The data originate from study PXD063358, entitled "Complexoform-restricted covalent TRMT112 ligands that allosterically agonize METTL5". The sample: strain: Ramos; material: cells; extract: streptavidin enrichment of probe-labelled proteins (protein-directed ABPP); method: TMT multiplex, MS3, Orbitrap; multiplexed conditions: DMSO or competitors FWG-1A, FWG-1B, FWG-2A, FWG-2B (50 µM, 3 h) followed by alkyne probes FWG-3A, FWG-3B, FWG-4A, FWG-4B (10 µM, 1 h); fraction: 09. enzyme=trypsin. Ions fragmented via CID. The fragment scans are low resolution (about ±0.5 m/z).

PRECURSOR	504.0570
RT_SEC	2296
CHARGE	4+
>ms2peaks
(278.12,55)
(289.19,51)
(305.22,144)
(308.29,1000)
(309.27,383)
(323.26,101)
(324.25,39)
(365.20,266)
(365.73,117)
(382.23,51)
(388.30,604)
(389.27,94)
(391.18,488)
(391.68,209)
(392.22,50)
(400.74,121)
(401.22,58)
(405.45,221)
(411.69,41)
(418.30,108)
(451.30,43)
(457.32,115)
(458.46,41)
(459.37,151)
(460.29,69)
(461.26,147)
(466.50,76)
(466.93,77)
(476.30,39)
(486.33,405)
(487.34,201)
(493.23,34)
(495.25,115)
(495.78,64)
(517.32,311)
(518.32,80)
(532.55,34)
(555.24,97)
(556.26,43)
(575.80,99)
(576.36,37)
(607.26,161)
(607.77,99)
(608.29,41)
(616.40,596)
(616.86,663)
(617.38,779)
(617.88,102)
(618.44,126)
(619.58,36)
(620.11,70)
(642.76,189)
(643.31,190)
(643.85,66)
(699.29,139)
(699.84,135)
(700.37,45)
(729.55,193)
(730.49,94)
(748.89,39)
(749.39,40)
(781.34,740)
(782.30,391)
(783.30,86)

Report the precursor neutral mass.
2012.199 Da, the result of (m/z minus 1.00728) times 4.

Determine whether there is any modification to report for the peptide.
Yes. To report: a TMTpro tag on the N-terminus and a TMTpro tag on K6.

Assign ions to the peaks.
m/z 289.19: y(2) +NR
m/z 555.24: y(4) +HE
m/z 278.12: y(4)++
m/z 781.34: y(6) +PE
m/z 391.18: y(6)++
m/z 607.26: y(7)++ +K(tmtpro)
m/z 643.31: y(8)++ +A
m/z 699.29: y(9)++ +L
m/z 748.89: y(10)++ +V
m/z 418.30: b(1) +(tmtpro)-I
m/z 517.32: b(2) +V
m/z 616.40: b(3) +V
m/z 729.55: b(4) +L
m/z 617.38: b(6)++ +AK(tmtpro)
m/z 518.32: b(2) M+1
m/z 556.26: y(4) M+1
m/z 730.49: b(4) M+1
m/z 782.30: y(6) M+1

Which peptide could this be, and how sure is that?
(tmtpro)-IVVLAK(tmtpro)PEHENR
Posterior probability: 99%

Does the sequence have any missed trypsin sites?
Missed cleavages: none.